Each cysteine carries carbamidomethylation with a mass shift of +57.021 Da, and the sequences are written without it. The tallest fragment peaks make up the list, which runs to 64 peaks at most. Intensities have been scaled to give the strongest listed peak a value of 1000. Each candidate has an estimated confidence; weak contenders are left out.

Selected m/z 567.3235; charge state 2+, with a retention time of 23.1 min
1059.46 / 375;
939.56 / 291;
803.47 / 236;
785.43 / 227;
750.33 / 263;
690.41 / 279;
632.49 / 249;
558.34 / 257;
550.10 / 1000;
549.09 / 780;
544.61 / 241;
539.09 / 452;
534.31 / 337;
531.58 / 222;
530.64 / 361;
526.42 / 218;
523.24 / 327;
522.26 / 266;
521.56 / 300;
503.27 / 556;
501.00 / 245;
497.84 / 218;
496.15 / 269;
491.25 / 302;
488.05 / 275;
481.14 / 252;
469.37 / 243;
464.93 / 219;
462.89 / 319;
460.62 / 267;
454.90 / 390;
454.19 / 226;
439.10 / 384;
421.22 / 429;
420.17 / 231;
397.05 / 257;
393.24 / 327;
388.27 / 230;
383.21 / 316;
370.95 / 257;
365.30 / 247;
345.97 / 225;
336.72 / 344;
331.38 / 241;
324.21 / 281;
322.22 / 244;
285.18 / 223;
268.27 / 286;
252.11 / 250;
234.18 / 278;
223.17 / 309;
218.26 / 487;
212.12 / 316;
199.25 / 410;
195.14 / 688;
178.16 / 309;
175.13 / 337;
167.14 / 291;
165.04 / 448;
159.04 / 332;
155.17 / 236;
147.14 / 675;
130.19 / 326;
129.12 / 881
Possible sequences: {"GHGHLTSILAK": "confident, 99%"}
Matched intensity: 27%; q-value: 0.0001; Observed mass: 1132.632 Da; Order not shown by the fragments: H4-L5, T6-S7
Fragment annotation:
| m/z | ion |
|---|---|
| 129.12 | y1-H2O |
| 195.14 | b2 |
| 147.14 | y1 |
| 218.26 | y2 |
| 539.09 | y10^2 |
| 939.56 | y9 |
| 167.14 | a2 |
| 690.41 | b7 |
| 234.18 | b3-H2O |
| 558.34 | prec-H2O^2 |
| 252.11 | b3 |
| 632.49 | y6 |
| 331.38 | y3 |
| 803.47 | b8 |
| 785.43 | b8-H2O |

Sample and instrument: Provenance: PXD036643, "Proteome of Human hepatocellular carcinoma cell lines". The sample comes from Homo sapiens. The sample: run type: fraction series; strain: HCCLM3; material: cultured cells; health: hepatocellular carcinoma; medium: DMEM with 10% fetal bovine serum; extract: whole-cell lysate tryptic peptides, high-pH reversed-phase fractionated; fraction: 5. Protease: trypsin. Measured on Q Exactive HF (HCD). Expect fragment mass errors of up to 0.5 m/z.